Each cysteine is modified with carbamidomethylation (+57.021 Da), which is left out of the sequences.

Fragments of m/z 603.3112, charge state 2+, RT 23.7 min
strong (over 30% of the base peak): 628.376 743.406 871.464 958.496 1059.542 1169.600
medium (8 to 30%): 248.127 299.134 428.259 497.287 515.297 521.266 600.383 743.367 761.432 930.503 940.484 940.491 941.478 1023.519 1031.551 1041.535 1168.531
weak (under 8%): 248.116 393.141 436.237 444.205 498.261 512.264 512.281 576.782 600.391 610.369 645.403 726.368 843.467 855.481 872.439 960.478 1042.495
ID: VRTASLDQSTQ
Confidence: near certain, 99%
Also possible: none close
Chemical formula: C48H84N16O20; Calculated mass: 1204.6048 Da; Error: +2.5 ppm; Share of listed intensity explained: 73%; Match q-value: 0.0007; Neutral mass: 1204.608 Da; Specificity: one end was not made by the enzyme; Residues the ladder does not order: V1-A4
Annotation: b7 = 743.406; b9 = 958.496; b8 = 871.464; b6 = 628.376; b10 = 1059.542; b5 = 515.297; a10 = 1031.551; y2 = 248.127; b4 = 428.259; b9-NH3 = 941.478; a9 = 930.503; a6 = 600.383; b9-H2O = 940.484; b10-H2O++ = 521.266; b10-H2O = 1041.535; b5-H2O = 497.287; b5-NH3 = 498.261; b7-NH3 = 726.368; b8++ = 436.237; b6-H2O = 610.369; a8 = 843.467

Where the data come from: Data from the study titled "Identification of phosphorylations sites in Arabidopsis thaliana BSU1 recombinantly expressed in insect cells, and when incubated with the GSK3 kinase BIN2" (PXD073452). The sample was obtained from Arabidopsis thaliana. Proteolysis: chymotrypsin.